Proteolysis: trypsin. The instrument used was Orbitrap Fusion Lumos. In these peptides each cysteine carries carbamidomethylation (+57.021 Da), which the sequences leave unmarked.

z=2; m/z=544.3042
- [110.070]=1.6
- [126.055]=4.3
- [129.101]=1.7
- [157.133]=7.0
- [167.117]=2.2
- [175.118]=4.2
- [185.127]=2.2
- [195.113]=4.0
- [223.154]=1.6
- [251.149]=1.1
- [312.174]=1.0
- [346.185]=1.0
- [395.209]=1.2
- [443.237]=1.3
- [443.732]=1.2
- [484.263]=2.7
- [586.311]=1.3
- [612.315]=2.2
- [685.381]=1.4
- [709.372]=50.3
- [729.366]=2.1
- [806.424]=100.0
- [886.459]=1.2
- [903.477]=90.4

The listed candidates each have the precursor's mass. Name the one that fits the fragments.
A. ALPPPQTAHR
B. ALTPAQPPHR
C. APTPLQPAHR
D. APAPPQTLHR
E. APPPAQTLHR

Option A: ALPPPQTAHR.

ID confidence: very strong
Peaks accounted for: imm H (110.070) | a2 (157.133) | b2-18 (167.117) | y1 (175.118) | b2 (185.127) | internal-PP (195.113) | y2 (312.174) | y6-18^2 (346.185) | y8-18^2 (443.237) | y8-17^2 (443.732) | y4 (484.263) | y5 (612.315) | y6 (709.372) | y7 (806.424) | y8-17 (886.459) | y8 (903.477)